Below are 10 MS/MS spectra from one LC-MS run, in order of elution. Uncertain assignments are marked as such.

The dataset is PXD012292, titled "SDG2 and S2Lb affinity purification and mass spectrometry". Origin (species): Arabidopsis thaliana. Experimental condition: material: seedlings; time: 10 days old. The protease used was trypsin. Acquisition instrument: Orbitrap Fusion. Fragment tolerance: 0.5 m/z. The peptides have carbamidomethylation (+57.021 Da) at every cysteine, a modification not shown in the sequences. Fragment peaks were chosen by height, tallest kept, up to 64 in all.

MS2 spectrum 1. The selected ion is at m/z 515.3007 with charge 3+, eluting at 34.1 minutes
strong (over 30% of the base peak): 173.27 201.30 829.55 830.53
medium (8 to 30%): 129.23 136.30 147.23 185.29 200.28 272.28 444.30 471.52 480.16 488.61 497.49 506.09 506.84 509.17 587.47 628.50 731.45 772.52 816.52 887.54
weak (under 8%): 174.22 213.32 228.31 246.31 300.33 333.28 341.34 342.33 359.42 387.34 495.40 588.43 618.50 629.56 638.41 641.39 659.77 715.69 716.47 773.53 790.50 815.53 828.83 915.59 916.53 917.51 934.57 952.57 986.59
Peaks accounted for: none
Top candidate: unassigned

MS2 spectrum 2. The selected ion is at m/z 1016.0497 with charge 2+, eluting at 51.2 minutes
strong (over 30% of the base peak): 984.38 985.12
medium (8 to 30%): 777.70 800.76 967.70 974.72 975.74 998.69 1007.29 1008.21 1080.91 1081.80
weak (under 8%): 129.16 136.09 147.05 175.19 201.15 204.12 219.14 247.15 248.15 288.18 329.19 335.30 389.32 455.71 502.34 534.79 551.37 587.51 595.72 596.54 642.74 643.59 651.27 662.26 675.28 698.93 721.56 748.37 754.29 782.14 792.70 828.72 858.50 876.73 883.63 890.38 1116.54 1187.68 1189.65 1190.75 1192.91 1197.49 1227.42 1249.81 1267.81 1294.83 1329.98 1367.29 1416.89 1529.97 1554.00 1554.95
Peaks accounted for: 147.05 is y1; 248.15 is y2; 335.30 is y3; 551.37 is y5; 974.72 is y9; 1329.98 is y13; 1416.89 is y14; 1529.97 is y15; 247.15 is b2; 389.32 is b4; 502.34 is b5; 129.16 is y1-H2O; 883.63 is b10-H2O; 219.14 is a2; 587.51 is a6; 1554.00 is a16; 1007.29 is precursor-H2O++
Top candidate: M(+15.99)VAALLSAGARPNLVTDSTK - probable, 90%
Mods: oxidation on M1 | Bond coverage: 10 of 19

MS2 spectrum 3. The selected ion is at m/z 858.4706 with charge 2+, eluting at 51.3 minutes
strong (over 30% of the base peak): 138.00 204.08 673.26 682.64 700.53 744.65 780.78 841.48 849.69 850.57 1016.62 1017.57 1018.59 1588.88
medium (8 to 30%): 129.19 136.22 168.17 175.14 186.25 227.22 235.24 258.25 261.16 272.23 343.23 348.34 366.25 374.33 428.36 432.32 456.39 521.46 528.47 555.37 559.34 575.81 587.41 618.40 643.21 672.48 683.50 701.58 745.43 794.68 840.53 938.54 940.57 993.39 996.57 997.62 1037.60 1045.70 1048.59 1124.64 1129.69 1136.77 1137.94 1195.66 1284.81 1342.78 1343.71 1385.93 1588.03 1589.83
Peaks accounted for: 261.16 is y2; 374.33 is y3; 1129.69 is y11; 587.41 is b6; 1342.78 is b14; 129.19 is y1-H2O; 227.22 is b2-H2O; 456.39 is b5-H2O; 559.34 is a6 or y5-NH3; 849.69 is precursor-H2O++; 1343.71 is b14 iso1
Top candidate: FPSAAISAVAPKSDINK - unlikely, 25%; or anything else - likely, 75%

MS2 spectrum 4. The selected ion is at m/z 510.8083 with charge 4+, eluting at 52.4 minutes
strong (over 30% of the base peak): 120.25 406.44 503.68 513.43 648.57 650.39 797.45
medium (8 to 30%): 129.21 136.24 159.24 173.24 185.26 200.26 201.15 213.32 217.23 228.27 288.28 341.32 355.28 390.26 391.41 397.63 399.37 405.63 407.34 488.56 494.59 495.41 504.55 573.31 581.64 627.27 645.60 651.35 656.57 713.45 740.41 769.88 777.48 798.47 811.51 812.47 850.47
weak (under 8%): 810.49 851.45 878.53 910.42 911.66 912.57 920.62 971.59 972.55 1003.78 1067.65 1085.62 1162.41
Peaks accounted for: none
Top candidate: unknown

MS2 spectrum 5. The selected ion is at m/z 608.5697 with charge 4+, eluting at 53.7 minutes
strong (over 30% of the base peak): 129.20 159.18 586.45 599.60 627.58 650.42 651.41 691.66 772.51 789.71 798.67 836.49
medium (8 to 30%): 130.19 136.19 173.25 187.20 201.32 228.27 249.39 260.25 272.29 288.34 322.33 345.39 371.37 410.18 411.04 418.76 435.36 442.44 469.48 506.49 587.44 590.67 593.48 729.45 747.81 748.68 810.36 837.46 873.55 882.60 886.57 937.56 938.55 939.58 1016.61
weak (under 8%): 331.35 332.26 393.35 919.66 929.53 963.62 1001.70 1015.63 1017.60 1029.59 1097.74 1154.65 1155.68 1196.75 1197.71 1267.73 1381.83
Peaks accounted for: 322.33 is y2; 435.36 is y3; 506.49 is y4; 593.48 is y5; 650.42 is y6; 836.49 is y7; 937.56 is y8; 469.48 is y8++; 228.27 is b2; 260.25 is b5++; 1196.75 is b12; 627.58 is b13++; 442.44 is b14+++; 1381.83 is b15; 691.66 is b15++; 798.67 is b17++; 963.62 is b20++; 919.66 is y8-H2O; 1016.61 is y20-H2O++; 789.71 is b17-H2O++; 882.60 is b18-H2O++; 418.76 is y7++ or b13+++; 159.18 is Imm-W; 651.41 is y6 iso1; 837.46 is y7 iso1; 938.55 is y8 iso1; 1197.71 is b12 iso1
Top candidate: VKPGHTIATSGFGAGLTWGSAIM(+15.99)R - confident, 99%
Mods: oxidation on M23 | Bond coverage: 13 of 23

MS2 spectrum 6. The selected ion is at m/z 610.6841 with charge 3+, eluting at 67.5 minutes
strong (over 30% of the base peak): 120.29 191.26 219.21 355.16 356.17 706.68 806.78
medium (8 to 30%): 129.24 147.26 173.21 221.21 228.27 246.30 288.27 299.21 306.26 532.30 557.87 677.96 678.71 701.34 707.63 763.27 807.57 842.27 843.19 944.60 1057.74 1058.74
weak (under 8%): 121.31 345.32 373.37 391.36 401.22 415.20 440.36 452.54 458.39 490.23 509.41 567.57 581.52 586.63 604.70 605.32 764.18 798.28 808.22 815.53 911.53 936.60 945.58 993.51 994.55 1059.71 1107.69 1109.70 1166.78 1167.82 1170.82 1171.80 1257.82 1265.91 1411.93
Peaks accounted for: 147.26 is y1; 246.30 is y2; 345.32 is y3; 173.21 is y3++; 458.39 is y4; 586.63 is y5; 815.53 is y7; 944.60 is y8; 1057.74 is y9; 1170.82 is y10; 1257.82 is y11; 1411.93 is y13; 706.68 is y13++; 763.27 is y14++; 806.78 is y15++; 842.27 is y16++; 219.21 is b2; 306.26 is b3; 129.24 is y1-H2O; 228.27 is y2-H2O; 440.36 is y4-H2O; 288.27 is b3-H2O; 401.22 is b4-H2O; 191.26 is a2; 677.96 is y12++ or b13-H2O++; 120.29 is Imm-F; 945.58 is y8 iso1; 1058.74 is y9 iso1; 1171.80 is y10 iso1
Top candidate: FASLGPSILENDKLVVK - confident, 99%
Mods: none | Bond coverage: 14 of 16

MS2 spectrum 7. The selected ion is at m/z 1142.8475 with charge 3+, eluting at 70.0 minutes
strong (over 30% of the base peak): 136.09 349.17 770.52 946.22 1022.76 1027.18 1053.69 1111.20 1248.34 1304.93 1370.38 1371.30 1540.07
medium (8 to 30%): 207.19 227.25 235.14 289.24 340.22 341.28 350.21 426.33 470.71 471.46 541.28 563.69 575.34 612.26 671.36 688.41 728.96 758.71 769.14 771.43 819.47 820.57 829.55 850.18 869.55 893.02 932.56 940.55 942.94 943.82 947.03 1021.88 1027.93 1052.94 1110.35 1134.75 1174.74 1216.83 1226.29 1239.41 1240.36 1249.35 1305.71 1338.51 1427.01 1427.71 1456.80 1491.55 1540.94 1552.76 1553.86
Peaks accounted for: 289.24 is y2; 426.33 is y3; 541.28 is y4; 612.26 is y5; 770.52 is y7; 869.55 is y8; 940.55 is y9; 470.71 is y9++; 1456.80 is y15; 728.96 is y15++; 850.18 is y17++; 942.94 is y19++; 1052.94 is y21++; 1110.35 is y22++; 1174.74 is y23++; 1248.34 is y24++; 1304.93 is y25++; 1370.38 is y26++; 1427.01 is y27++; 1491.55 is y28++; 1540.07 is y29++; 1027.18 is y29+++; 235.14 is b2; 349.17 is b3; 575.34 is b5; 688.41 is b6; 819.47 is b7; 932.56 is b8; 1552.76 is y16-NH3; 671.36 is b6-NH3; 207.19 is a2; 136.09 is Imm-Y; 350.21 is b3 iso1; 771.43 is y7 iso1; 1553.86 is y16-NH3 iso1
Top candidate: YANPEIMIM(+15.99)ENGYGEELGASDSVAVGTADHNR - confident, 98%
Mods: oxidation on M9 | Bond coverage: 20 of 31

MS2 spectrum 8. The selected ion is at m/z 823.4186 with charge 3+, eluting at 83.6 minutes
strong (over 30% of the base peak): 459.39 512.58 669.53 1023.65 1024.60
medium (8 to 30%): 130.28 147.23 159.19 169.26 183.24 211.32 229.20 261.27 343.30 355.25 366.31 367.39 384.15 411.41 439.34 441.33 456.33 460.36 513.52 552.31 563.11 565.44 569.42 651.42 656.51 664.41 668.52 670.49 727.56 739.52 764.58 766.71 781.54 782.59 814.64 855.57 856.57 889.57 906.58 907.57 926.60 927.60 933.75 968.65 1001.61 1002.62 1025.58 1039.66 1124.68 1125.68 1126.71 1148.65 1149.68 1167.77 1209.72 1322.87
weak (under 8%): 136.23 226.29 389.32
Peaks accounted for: none
Top candidate: unknown

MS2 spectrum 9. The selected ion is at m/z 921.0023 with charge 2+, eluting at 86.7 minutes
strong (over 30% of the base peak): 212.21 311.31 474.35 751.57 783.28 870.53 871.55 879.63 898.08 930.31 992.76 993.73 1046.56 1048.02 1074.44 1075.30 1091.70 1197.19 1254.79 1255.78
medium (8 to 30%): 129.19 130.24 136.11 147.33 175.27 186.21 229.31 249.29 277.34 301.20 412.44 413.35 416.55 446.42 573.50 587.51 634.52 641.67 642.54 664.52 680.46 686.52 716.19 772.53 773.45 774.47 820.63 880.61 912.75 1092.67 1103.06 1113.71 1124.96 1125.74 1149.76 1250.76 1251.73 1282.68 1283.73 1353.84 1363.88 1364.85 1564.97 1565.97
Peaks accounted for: 175.27 is y1; 664.52 is y5; 751.57 is y6; 879.63 is y7; 992.76 is y8; 1091.70 is y9; 1254.79 is y10; 1353.84 is y11; 1564.97 is y13; 783.28 is y13++; 277.34 is b2; 587.51 is b5; 249.29 is a2; 1149.76 is a10; 136.11 is Imm-Y; 880.61 is y7 iso1; 993.73 is y8 iso1; 1092.67 is y9 iso1; 1255.78 is y10 iso1; 1565.97 is y13 iso1
Top candidate: IYPNVYVIQSTFQIR - confident, 99%
Mods: none | Bond coverage: 9 of 14

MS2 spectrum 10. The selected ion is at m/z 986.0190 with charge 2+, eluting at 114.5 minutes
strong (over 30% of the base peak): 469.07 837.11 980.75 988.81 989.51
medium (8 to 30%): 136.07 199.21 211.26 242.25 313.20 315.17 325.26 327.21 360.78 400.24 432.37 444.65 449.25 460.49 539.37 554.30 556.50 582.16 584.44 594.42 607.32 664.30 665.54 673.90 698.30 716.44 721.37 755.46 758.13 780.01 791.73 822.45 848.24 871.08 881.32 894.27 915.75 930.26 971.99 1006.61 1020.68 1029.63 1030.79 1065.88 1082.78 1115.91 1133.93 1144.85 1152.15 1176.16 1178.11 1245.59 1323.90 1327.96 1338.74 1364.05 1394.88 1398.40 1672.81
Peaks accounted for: none
Top candidate: not identified